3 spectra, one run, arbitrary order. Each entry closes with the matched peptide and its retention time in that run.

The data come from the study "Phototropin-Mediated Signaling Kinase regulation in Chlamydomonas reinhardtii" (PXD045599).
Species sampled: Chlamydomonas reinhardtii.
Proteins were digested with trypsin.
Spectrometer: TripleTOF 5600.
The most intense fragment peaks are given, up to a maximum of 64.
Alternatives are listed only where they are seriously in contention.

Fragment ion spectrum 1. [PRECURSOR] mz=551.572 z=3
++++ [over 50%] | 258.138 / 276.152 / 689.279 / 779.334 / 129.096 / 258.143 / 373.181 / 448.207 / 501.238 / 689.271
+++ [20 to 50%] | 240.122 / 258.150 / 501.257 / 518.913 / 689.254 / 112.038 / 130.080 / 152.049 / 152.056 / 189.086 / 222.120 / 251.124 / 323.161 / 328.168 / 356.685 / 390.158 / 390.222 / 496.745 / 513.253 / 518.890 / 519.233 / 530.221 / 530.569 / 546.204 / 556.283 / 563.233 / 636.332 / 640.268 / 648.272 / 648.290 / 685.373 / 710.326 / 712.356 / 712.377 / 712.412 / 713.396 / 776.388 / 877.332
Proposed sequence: RSEQM(+15.99)KS(+79.97)FDGDEK
P(correct): 90%
Peaks accounted for: {"y2": 276.15, "y2-H2O": 258.14, "b3": 373.18, "y4": 448.21, "b4": 501.24, "b11²⁺": 689.25, "b4²⁺": 251.12, "y7-H3PO4²⁺": 390.16, "precursor-H3PO4³⁺": 518.89, "precursor-CH4SO³⁺": 530.22, "y5-NH3": 546.20, "y5": 563.23, "b11-H3PO4²⁺": 640.27, "b5": 648.27}
Retention time: 32.6 min

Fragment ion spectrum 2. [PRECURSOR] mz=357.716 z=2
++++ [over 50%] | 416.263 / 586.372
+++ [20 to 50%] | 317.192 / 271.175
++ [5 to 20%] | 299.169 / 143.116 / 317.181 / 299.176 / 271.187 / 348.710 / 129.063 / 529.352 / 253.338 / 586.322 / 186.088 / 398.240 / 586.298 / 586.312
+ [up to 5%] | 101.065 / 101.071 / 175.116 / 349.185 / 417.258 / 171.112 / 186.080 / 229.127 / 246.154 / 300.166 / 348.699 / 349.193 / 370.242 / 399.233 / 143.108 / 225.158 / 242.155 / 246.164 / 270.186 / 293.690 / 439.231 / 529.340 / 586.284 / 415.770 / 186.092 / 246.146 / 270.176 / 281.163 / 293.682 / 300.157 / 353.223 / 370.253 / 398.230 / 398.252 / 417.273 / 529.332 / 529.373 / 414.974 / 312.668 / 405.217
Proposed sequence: GAGIVAAR
P(correct): 99%
Peaks accounted for: {"y4": 416.26, "y6": 586.37, "y3": 317.19, "a4": 271.18, "b4": 299.17, "int GI-CO": 143.12, "precursor-H2O²⁺": 348.71, "b2": 129.06, "b3": 186.09, "b5": 398.24, "a2": 101.07, "y1": 175.12, "int GI": 171.11, "y2-NH3": 229.13, "y2": 246.15, "y3-NH3": 300.17, "a5": 370.24, "y4-NH3": 399.23, "y6²⁺": 293.69, "y5": 529.34, "b4-H2O": 281.16, "y4-H2O": 398.25}
Retention time: 38.1 min

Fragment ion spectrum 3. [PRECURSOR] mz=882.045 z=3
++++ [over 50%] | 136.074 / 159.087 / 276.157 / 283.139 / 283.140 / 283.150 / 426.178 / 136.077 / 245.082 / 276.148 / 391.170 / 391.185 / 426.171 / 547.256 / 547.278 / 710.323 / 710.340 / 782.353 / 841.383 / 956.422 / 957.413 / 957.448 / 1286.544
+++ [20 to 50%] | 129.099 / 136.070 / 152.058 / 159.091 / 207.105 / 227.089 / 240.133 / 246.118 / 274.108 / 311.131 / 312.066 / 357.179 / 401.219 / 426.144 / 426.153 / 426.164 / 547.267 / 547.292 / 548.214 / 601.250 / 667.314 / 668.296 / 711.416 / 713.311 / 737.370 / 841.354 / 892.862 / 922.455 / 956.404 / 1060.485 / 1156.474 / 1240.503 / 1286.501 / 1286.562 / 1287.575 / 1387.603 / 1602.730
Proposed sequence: YFDLQDMENTTGSWDMYGVDEK
P(correct): 99%
Peaks accounted for: {"y2": 276.16, "a2": 283.15, "imm Y": 136.08, "y3": 391.19, "y5": 547.28, "y6": 710.34, "y7": 841.38, "y11": 1286.54, "imm W": 159.09, "int DLQ": 357.18, "b3": 426.16, "b5": 667.31, "y8": 956.40, "b9": 1156.47, "y12": 1387.60}
Retention time: 88.0 min